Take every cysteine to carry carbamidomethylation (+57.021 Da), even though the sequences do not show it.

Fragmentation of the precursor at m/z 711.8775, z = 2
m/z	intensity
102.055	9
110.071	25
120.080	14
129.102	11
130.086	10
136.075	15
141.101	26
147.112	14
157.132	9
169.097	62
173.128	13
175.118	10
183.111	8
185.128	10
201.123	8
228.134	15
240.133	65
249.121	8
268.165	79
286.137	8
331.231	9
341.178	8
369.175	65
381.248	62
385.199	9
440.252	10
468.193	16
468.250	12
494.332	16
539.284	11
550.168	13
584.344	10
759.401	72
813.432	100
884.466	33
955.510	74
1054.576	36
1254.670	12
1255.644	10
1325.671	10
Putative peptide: PAAEVAAPGWAQVR (very strong)
Formula: C64H99N19O18 | Calculated monoisotopic mass: 1421.7415 Da | Explained intensity: 55% | Cleavages seen: 8 of 13 | Protein match: Extracellular serine/threonine protein kinase FAM20C (FAM20C, Q8IXL6) | Residues: 51-64 | Protein's organism: Homo sapiens | Order not fixed by the main ion series: P8-V13
Peak annotations:
imm. E 102.06
a2 141.10
b2 169.10
y1 175.12
int QV 228.13
b3 240.13
a4 341.18
b4 369.18
a5 440.25
b5 468.25
b6 539.28
y7 813.43
y8 884.47
y9 955.51
y10 1054.58
y12 1254.67
y13 1325.67

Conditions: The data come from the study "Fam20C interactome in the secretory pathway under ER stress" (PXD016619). Species sampled: Homo sapiens. The sample: strain: HepG2; material: cells; genotype: FLAG-tagged Fam20C overexpression; extract: anti-FLAG immunoprecipitation, in-gel digest. Protease: trypsin. How were the spectra acquired? On Q Exactive, using HCD.